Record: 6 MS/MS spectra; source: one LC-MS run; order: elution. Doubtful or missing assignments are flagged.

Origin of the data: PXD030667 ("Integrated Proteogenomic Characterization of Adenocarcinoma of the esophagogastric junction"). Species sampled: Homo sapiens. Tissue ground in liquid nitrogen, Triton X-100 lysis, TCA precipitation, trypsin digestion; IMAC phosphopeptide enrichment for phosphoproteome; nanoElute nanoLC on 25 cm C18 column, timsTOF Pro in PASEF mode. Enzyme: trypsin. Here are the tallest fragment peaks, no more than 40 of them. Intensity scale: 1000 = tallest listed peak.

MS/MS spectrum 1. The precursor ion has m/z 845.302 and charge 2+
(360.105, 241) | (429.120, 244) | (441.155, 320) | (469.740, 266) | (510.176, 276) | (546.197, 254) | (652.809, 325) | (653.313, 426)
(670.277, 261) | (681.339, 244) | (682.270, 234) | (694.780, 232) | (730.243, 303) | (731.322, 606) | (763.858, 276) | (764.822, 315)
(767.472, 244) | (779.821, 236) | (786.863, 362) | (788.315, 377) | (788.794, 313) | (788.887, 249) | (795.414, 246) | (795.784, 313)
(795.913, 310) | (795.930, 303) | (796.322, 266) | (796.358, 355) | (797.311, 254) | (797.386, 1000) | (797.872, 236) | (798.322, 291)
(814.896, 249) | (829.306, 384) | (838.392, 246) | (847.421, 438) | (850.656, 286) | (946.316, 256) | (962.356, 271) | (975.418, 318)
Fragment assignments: DED internal (360.105); b4-H2O (441.155); b5 (546.197); y7-H3PO4 (731.322); y14^2 (795.784); precursor-H3PO4^2 (796.322); y7 (829.306); b9 (962.356); y9-H3PO4 (975.418)
Top candidate: VDEDSAEDTQS(ph)NDGK
Probability: 0.85
Intensity explained: 24% | Bond coverage: 4 of 14 | From protein: STE20-like serine/threonine-protein kinase (SLK, Q9H2G2) | Precursor neutral mass: 1688.589 Da

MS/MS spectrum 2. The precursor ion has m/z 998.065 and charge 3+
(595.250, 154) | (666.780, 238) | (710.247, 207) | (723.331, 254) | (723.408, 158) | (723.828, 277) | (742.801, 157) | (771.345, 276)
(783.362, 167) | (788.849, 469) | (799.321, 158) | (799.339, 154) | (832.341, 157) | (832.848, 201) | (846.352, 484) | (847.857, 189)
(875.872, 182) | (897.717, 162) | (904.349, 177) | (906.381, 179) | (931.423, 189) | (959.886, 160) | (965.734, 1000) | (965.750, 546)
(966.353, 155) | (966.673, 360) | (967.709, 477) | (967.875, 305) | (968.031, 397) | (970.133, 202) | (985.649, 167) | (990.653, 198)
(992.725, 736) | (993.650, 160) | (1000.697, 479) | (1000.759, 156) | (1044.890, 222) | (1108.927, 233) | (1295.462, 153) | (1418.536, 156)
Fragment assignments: b11^2 (666.780); b12^2 (723.331); b12^2 iso1 (723.828); b6-H2O (783.362); b13^2 (788.849); y7 (906.381)
Top candidate: KREEEEEEEGSIMNGS(ph)TAEDEEQTR
Probability: 0.35
Not ruled out: KREEEEEEEGSIMNGST(ph)AEDEEQTR (prob. 0.20)
These differ only in where the modification sits.
Precursor neutral mass: 2991.173 Da

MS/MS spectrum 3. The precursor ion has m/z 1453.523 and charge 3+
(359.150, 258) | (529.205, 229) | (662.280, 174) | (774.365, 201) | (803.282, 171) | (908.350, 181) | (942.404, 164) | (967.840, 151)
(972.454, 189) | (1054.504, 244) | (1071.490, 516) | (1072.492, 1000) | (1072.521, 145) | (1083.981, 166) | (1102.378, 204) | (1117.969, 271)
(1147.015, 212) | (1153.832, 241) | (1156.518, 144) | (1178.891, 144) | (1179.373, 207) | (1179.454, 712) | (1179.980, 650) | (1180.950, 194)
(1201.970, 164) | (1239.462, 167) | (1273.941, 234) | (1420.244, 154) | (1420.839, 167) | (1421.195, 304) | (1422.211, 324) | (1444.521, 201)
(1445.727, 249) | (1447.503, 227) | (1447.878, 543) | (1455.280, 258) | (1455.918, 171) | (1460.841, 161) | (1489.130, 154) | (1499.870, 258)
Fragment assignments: b3 (359.150); b7 (774.365); b9-H2O (942.404); precursor-H3PO4^3 (1420.839); precursor-H2O^3 (1447.503)
Top candidate: KDDSQSLADDSGKEEEDAEC(cam)IDDDEEDEEDEEEDS(ph)EK
Probability: 0.40
Not ruled out: KDDSQSLADDS(ph)GKEEEDAEC(cam)IDDDEEDEEDEEEDSEK (prob. 0.10); KDDSQS(ph)LADDSGKEEEDAEC(cam)IDDDEEDEEDEEEDSEK (prob. 0.05)
These differ only in where the modification sits.
Precursor neutral mass: 4357.547 Da

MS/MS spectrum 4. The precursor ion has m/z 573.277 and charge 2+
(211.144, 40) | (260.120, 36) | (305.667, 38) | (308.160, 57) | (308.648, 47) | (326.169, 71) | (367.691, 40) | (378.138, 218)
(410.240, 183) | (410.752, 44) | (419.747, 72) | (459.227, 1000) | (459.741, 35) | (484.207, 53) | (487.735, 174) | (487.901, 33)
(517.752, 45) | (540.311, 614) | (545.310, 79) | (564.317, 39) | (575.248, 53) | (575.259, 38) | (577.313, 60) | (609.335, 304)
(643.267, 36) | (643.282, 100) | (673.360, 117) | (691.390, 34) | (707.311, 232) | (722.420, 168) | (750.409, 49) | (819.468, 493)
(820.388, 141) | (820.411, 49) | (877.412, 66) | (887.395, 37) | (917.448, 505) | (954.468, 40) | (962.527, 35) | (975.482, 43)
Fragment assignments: IP internal (211.144); b3-H2O (308.160); b3 (326.169); PLS(ph) internal (378.138); y8-H3PO4^2 (410.240); y8^2 (459.227); y5 (540.311); y6-H3PO4 (609.335); PLS(ph)PPA internal (643.282); y6 (707.311); y7-H3PO4 (722.420); y8-H3PO4 (819.468); y7 (820.388); y8 (917.448)
Top candidate: DIPLS(ph)PPAQK
Probability: 0.90
Intensity explained: 75% | Bond coverage: 4 of 9 | From protein: Rho GTPase-activating protein 25 (ARHGAP25, P42331) | Precursor neutral mass: 1144.539 Da

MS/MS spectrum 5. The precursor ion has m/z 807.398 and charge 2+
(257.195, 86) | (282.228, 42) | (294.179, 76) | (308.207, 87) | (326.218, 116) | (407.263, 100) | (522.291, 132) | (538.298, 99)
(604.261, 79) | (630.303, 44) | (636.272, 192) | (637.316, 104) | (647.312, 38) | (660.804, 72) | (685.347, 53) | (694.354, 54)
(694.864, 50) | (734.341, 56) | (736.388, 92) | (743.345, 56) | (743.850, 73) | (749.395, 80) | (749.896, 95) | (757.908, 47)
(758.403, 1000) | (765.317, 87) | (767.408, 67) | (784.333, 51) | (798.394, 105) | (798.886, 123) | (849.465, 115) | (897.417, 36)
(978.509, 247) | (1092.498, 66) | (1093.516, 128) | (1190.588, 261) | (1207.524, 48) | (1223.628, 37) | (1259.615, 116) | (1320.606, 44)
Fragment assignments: y2 (294.179); y4 (522.291); b5 (636.272); b11^2 (660.804); b12^2 (734.341); precursor-H2O^2 (798.394); precursor-NH3^2 (798.886); y8 (978.509); b9 (1092.498); b11 (1320.606)
Top candidate: (ac)-MPHIDNDVKLDFK
Probability: 0.85
Intensity explained: 25% | Bond coverage: 4 of 12 | From protein: GMP reductase 2 (GMPR2, Q9P2T1) | Precursor neutral mass: 1612.781 Da

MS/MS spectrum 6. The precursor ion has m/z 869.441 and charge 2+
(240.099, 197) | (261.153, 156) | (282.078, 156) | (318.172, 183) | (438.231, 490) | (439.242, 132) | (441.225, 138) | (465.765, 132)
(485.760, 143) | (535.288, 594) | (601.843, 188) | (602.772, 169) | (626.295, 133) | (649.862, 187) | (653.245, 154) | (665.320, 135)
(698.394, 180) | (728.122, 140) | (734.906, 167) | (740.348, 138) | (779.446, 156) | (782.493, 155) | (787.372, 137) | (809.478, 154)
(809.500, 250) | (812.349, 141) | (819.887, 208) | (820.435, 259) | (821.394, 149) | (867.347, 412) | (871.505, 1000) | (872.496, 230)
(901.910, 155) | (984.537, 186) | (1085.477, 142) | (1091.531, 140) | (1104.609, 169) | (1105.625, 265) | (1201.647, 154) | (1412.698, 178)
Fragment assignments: y2 (261.153); y3 (318.172); b5 (653.245); b14-H2O^2 (787.372); y14^2 (819.887); precursor-H3PO4^2 (820.435); b7 (867.347); y8 (871.505); y13-H3PO4 (1412.698)
Top candidate: VKDT(ph)EDVPMILVGNK
Probability: 0.90
Intensity explained: 31% | Bond coverage: 5 of 14 | From protein: Ras-related protein Rap-1A (RAP1A, P62834) | Precursor neutral mass: 1736.867 Da